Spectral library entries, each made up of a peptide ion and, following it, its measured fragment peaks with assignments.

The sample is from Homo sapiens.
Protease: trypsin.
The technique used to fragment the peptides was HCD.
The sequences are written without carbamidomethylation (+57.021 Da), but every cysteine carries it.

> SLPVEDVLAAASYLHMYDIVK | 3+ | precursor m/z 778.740
110.071	5	imm H
129.102	8	y1-H2O
130.086	6	y1-NH3
136.076	4	imm Y
147.113	26	y1
169.134	93	internal PV-CO
173.128	95	a2
197.128	55	internal PV
201.123	22	b2
245.076	6	internal ED
246.180	16	y2
298.175	4	b3
326.170	30	internal PVE
344.145	22	internal VED
359.265	19	y3
439.219	4	?
441.197	52	internal PVED
453.228	14	y7++
457.228	5	internal EDVL
474.296	5	y4
512.269	16	?
514.095	4	?
540.267	33	internal PVEDV
634.822	4	y10++
637.356	7	y5
653.349	18	internal PVEDVL
670.342	13	y11++
683.858	5	?
705.855	11	y12++
706.364	19	?
712.036	100	y19+++
724.383	17	?
741.374	32	y13++
759.352	6	?
768.391	26	y6
770.415	5	?
795.423	5	?
797.919	43	y14++
847.455	7	y15++
847.951	13	y15++ isotope
888.409	10	?
888.918	15	?
904.965	20	y16++
905.455	59	y7
935.469	5	?
953.477	4	?
960.999	4	?
969.485	69	y17++
1018.537	18	y8
1019.019	16	y18++
1019.526	34	y18++ isotope
1067.548	19	y19++
1077.605	4	?
1123.513	8	?
1181.598	14	y9
1236.591	5	?
1265.571	5	?
1268.637	22	y10
1339.673	20	y11
1410.707	20	y12
1481.731	25	y13
1485.805	4	?
1594.861	10	?
1595.825	6	?
Est. probability: 99%

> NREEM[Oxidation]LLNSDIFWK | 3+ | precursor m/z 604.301
102.056	8	imm E
120.082	37	imm F
129.103	13	y1-H2O
130.087	16	y1-NH3
136.076	67	?
143.118	17	?
147.113	27	y1
159.092	23	imm W
171.113	7	?
175.087	8	?
175.120	12	?
181.062	8	?
199.181	8	?
201.124	8	internal DI-CO
202.083	18	internal NS
217.083	29	?
228.135	8	internal LN
229.118	7	internal DI
232.141	9	?
233.166	11	?
244.093	7	?
245.078	19	?
249.161	13	?
306.641	11	?
316.157	6	?
317.111	18	internal NSD
329.636	10	b5-H2O++
330.128	8	b5-NH3++
333.193	46	y2
334.181	12	?
338.641	60	b5++
349.187	14	?
363.184	13	?
372.672	10	?
381.186	19	?
395.184	9	b6++
400.193	7	b3
419.728	7	?
430.195	13	internal LNSD
460.253	12	?
478.304	7	?
480.263	34	y3
529.238	41	b4
575.278	15	?
577.266	7	?
593.347	17	y4
607.350	11	?
612.275	13	b5-CH4SO
676.274	100	b5
697.367	14	?
708.376	9	y5
720.432	10	?
725.360	13	b6-CH4SO
761.362	78	a6
789.359	93	b6
791.356	7	?
795.408	21	y6
874.448	20	a7
892.427	15	y7-NH3
902.442	12	b7
909.450	63	y7
963.522	12	?
1022.531	8	y8
1037.510	7	?
Est. probability: 99%